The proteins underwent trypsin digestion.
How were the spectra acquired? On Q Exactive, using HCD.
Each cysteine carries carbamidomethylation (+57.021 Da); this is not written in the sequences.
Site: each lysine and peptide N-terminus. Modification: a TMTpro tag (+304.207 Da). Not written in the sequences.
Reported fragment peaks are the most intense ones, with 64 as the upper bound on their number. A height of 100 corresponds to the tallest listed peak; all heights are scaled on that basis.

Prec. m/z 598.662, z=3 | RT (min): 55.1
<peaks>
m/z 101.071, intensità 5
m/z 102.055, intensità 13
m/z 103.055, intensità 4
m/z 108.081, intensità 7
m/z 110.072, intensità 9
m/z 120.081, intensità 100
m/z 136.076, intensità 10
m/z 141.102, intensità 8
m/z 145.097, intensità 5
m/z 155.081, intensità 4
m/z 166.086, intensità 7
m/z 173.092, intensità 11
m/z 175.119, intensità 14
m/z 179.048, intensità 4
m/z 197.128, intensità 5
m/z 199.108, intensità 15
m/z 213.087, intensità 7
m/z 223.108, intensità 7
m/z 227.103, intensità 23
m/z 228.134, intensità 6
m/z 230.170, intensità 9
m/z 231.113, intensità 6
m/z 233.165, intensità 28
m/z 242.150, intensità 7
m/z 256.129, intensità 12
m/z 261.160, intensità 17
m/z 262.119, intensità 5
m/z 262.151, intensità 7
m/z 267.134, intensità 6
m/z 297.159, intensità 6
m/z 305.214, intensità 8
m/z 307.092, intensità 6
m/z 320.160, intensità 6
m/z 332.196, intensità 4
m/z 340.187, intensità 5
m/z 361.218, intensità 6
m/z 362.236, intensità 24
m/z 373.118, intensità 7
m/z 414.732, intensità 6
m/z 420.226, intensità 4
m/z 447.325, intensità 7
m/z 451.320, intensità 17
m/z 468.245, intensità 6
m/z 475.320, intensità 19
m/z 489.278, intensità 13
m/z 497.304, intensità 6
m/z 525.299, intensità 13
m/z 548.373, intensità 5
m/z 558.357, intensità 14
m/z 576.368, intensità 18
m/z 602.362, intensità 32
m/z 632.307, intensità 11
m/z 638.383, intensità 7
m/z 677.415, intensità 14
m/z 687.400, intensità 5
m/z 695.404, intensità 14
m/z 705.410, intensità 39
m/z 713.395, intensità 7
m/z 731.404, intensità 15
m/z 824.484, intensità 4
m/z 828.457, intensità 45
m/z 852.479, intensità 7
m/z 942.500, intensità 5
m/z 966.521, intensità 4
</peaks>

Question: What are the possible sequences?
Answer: GLTEFNPEIQVSR
Chance of being right: 99%
Runners-up: none

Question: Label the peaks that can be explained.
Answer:
101.071 immonium Q
102.055 immonium E
120.081 immonium F
175.119 y1
199.108 internal PE-28
227.103 internal PE
228.134 internal QV
242.150 internal IQ
262.119 internal FN
262.151 y2
305.214 intact tag
340.187 internal PEI
361.218 y3
362.236 b1
414.732 y7^2
447.325 a2
468.245 internal PEIQ
475.320 b2
489.278 y4
548.373 a3
558.357 b3-18
576.368 b3
602.362 y5
677.415 a4
687.400 b4-18
705.410 b4
713.395 y6-18
731.404 y6
824.484 a5
828.457 y7
852.479 b5
942.500 y8
966.521 b6

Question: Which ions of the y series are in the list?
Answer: y1, y2, y3, y4, y5, y6, y7 and y8.